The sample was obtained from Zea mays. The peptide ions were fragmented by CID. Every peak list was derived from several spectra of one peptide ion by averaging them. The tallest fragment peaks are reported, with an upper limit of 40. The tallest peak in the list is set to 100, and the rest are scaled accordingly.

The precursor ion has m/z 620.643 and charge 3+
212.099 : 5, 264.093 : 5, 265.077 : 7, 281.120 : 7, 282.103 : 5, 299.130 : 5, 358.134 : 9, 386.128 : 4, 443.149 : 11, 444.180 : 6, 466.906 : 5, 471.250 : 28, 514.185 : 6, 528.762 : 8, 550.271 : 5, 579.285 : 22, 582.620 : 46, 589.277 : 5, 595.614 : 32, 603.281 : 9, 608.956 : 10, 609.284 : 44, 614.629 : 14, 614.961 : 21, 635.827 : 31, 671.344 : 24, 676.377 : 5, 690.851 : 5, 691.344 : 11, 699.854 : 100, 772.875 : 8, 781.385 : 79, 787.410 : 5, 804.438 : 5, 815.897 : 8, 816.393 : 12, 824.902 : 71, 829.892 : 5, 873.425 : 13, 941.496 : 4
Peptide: NPSYGALTDHQFTRPR - secure
Modifications: none
Chemical formula: C81H122N26O25
Monoisotopic mass: 1858.9074 Da
Explained intensity: 78%
Backbone bonds with an ion: 11 of 15
Residues the ladder does not order: F12-R16
Fragment annotation: 212.099 is b2, 281.120 is b3-H2O, 282.103 is b3-NH3, 299.130 is b3, 444.180 is b4-H2O, 471.250 is y7²⁺, 528.762 is y8²⁺, 550.271 is y14³⁺, 579.285 is y9²⁺, 582.620 is y15³⁺, 614.629 is prec-H2O³⁺, 614.961 is prec-NH3³⁺, 635.827 is y10²⁺, 671.344 is y11²⁺, 676.377 is y5, 690.851 is y12-H2O²⁺, 691.344 is y12-NH3²⁺, 699.854 is y12²⁺, 772.875 is y13-NH3²⁺, 781.385 is y13²⁺, 787.410 is y6-NH3, 804.438 is y6, 815.897 is y14-H2O²⁺, 816.393 is y14-NH3²⁺, 824.902 is y14²⁺, 873.425 is y15²⁺, 941.496 is y7